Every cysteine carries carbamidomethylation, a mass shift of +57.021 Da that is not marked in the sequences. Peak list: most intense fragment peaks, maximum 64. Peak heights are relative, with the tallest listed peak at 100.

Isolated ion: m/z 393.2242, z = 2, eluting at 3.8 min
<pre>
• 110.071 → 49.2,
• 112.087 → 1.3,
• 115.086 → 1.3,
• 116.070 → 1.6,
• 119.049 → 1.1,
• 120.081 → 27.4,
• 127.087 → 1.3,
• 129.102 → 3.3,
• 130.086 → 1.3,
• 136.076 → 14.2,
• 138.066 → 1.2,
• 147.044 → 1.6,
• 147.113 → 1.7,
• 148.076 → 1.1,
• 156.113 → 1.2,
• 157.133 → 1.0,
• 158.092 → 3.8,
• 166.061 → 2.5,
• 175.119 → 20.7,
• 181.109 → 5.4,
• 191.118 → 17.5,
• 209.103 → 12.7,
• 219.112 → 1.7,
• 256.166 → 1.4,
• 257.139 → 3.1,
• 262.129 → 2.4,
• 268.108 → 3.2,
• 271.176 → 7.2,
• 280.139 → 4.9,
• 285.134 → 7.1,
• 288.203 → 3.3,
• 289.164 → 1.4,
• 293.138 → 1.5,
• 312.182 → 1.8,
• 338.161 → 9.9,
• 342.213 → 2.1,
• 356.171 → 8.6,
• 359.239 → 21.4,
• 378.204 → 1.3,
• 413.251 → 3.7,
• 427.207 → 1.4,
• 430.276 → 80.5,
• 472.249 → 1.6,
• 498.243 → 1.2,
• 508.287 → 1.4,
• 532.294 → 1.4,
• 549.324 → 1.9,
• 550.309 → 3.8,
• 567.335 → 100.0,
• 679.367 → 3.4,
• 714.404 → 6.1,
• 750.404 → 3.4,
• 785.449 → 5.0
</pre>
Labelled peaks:
- imm H, 110.071
- imm R-NH3, 112.087
- imm F, 120.081
- y1-NH3, 158.092
- y1, 175.119
- HA-CO internal, 181.109
- a2, 191.118
- HA internal, 209.103
- b2, 219.112
- AAL internal, 256.166
- FH-CO internal, 257.139
- y2-NH3, 271.176
- HAA internal, 280.139
- FH internal, 285.134
- y2, 288.203
- b3-H2O, 338.161
- y3-NH3, 342.213
- b3, 356.171
- y3, 359.239
- y4-NH3, 413.251
- b4, 427.207
- y4, 430.276
- b5, 498.243
- y5-NH3, 550.309
- y5, 567.335
- y6, 714.404
Candidate peptides:
1. AFHAALR [99%]
Chemical formula: C36H56N12O8 | Calculated monoisotopic mass: 784.4344 Da | Matched intensity: 86% | Bond coverage: 6 of 6 | Measured neutral mass: 784.434 Da

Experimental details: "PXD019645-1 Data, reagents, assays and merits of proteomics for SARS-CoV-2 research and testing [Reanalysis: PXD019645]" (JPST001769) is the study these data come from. Digestion enzyme: trypsin. Acquired on Orbitrap Fusion Lumos.